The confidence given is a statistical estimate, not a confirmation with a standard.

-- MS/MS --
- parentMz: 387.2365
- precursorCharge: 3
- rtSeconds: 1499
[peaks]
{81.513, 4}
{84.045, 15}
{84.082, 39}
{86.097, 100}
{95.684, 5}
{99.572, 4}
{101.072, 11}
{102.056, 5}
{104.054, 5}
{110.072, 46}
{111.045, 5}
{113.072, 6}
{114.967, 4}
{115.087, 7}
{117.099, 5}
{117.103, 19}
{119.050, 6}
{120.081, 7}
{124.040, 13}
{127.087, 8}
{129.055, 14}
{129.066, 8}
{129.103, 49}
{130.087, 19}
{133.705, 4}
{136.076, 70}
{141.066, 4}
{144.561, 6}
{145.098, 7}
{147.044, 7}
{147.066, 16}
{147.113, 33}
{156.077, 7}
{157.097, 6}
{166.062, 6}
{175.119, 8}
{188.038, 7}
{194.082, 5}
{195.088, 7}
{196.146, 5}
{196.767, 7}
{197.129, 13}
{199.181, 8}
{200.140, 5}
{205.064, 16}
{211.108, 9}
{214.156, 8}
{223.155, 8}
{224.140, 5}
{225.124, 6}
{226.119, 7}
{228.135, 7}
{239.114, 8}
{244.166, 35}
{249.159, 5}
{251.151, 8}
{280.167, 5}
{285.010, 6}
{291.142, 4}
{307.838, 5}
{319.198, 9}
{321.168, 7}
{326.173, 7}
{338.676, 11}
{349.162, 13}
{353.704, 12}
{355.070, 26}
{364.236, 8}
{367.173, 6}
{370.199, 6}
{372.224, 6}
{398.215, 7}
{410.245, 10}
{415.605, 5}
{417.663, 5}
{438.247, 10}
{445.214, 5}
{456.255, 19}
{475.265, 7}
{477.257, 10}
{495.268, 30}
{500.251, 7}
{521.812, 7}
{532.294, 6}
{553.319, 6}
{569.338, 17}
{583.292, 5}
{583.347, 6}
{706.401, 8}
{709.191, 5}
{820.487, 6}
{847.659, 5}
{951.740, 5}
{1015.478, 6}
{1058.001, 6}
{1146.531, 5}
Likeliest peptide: VQILHIHTAK [0.99]
Formula: C53H90N16O13
Theoretical neutral mass: 1158.6873 Da
Share of listed intensity explained: 39%
Neutral mass: 1158.688 Da
Residues whose order the peaks leave open: V1-Q2, T8-A9
Matched peaks: 147.113: y1 | 319.198: y3 | 456.255: y4 | 569.338: y5 | 706.401: y6 | 353.704: y6 2+ | 410.245: y7 2+ | 228.135: b2 | 129.103: y1-H2O | 130.087: y1-NH3 | 438.247: y4-H2O | 521.812: y9-H2O 2+ | 211.108: b2-NH3 | 200.140: a2 | 364.236: int ILH | 84.045: imm Q-NH3 | 84.082: imm K-NH3 | 86.097: imm L/I | 101.072: imm Q | 110.072: imm H

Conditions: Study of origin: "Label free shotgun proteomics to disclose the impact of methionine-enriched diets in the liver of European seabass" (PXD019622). Sampled organism(s): Dicentrarchus labrax. Recorded for this sample: material: liver; time: 85 days of feeding. The digesting enzyme was trypsin. For these measurements the instrument was Q Exactive.